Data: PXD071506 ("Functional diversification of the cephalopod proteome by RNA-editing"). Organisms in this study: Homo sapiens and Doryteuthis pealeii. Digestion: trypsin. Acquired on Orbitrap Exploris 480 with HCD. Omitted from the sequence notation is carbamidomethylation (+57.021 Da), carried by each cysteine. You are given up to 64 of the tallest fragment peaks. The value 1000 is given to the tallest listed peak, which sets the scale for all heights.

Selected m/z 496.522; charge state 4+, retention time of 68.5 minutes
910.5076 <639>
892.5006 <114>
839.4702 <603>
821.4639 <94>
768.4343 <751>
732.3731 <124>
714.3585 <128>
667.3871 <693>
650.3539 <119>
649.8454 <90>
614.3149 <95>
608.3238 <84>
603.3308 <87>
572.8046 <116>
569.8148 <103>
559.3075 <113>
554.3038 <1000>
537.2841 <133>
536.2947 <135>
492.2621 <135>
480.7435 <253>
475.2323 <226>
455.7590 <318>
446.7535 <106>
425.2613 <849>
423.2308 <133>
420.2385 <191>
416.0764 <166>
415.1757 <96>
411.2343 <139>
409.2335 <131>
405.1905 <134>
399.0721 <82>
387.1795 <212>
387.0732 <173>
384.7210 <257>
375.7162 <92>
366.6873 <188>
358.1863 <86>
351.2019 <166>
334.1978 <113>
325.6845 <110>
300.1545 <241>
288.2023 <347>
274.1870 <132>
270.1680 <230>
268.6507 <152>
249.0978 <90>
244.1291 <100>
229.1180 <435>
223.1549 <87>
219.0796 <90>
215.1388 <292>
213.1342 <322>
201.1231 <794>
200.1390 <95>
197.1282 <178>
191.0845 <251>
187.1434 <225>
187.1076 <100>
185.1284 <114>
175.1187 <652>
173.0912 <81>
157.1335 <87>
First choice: M[+15.9949]AKGAKEIDIAATLEHLR
Est. probability: 0.99
Modified residues: oxidation on M1
Chemical formula: C85H147N25O27S
Share of listed intensity explained: 85%
Cleavages seen: 14 of 17
Protein: Receptor-type tyrosine-protein phosphatase N2 (PTPRN2, Q92932)
Observed mass: 1982.059 Da
Order not shown by the fragments: M1-A2, K3-A5
Peak identities:
910.5076 <639> [y8]
892.5006 <114> [y8-H2O]
839.4702 <603> [y7]
821.4639 <94> [y7-H2O]
768.4343 <751> [y6]
732.3731 <124> [b7]
714.3585 <128> [b7-H2O]
667.3871 <693> [y5]
650.3539 <119> [n/a]
649.8454 <90> [b13-H2O++]
614.3149 <95> [n/a]
608.3238 <84> [b12++]
603.3308 <87> [b6]
572.8046 <116> [b11++]
569.8148 <103> [y10++]
559.3075 <113> [n/a]
554.3038 <1000> [y4]
537.2841 <133> [b10++]
536.2947 <135> [y4-H2O]
492.2621 <135> [prec-NH3++++]
480.7435 <253> [b9++]
475.2323 <226> [b5]
455.7590 <318> [y8++]
446.7535 <106> [y8-H2O++]
425.2613 <849> [y3]
423.2308 <133> [b8++]
420.2385 <191> [y7++]
416.0764 <166> [n/a]
415.1757 <96> [n/a]
411.2343 <139> [y7-H2O++]
409.2335 <131> [n/a]
405.1905 <134> [n/a]
399.0721 <82> [n/a]
387.1795 <212> [n/a]
387.0732 <173> [n/a]
384.7210 <257> [y6++]
375.7162 <92> [y6-H2O++]
366.6873 <188> [b7++]
358.1863 <86> [n/a]
351.2019 <166> [n/a]
334.1978 <113> [y5++]
325.6845 <110> [y5-NH3++]
300.1545 <241> [internal DIA]
288.2023 <347> [y2]
274.1870 <132> [n/a]
270.1680 <230> [n/a]
268.6507 <152> [y4-H2O++]
249.0978 <90> [n/a]
244.1291 <100> [internal AAT]
229.1180 <435> [internal ID]
223.1549 <87> [n/a]
219.0796 <90> [b2]
215.1388 <292> [internal TL]
213.1342 <322> [y3++]
201.1231 <794> [internal ID-CO]
200.1390 <95> [internal AK]
197.1282 <178> [internal TL-H2O]
191.0845 <251> [a2]
187.1434 <225> [internal TL-CO]
187.1076 <100> [n/a]
185.1284 <114> [internal IA]
175.1187 <652> [y1]
173.0912 <81> [internal AT]
157.1335 <87> [internal IA-CO]